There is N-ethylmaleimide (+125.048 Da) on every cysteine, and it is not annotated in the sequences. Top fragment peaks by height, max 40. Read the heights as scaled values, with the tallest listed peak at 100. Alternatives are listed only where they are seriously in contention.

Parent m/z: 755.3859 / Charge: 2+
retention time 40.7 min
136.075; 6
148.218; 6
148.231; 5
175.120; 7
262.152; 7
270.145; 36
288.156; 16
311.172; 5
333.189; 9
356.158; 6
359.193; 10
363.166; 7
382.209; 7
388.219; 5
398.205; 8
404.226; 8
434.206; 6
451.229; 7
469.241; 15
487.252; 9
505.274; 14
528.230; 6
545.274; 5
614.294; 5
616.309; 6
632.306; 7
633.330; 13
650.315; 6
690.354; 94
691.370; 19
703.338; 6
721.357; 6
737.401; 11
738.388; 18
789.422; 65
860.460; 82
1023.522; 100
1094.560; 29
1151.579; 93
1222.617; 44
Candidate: SSIAGAYAVGQTAASR (confident, 99%)
Chemical formula: C63H104N20O23; Monoisotopic mass: 1508.7583 Da; Explained intensity: 86%
Ions assigned:
  136.075 imm. Y
  175.120 y1
  262.152 y2
  270.145 b3-H2O
  288.156 b3
  333.189 y3
  359.193 b4
  363.166 internal AGAY
  398.205 b5-H2O
  404.226 y4
  469.241 b6-H2O
  487.252 b6
  505.274 y5
  616.309 y6-NH3
  632.306 b7-H2O
  633.330 y6
  650.315 b7
  690.354 y7
  703.338 b8-H2O
  721.357 b8
  789.422 y8
  860.460 y9
  1023.522 y10
  1094.560 y11
  1151.579 y12
  1222.617 y13

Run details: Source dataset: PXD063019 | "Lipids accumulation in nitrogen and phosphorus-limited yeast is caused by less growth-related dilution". Species listed for the study: Yarrowia lipolytica and Rhodotorula toruloides. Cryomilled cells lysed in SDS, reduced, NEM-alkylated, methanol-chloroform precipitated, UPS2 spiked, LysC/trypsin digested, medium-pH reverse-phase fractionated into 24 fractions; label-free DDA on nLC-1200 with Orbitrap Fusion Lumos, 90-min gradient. Experimental condition: strain: IFO0880; material: cells; method: label-free data-dependent acquisition, Orbitrap Fusion Lumos. The peptides come from proteins digested with trypsin. The data were collected using HCD fragmentation.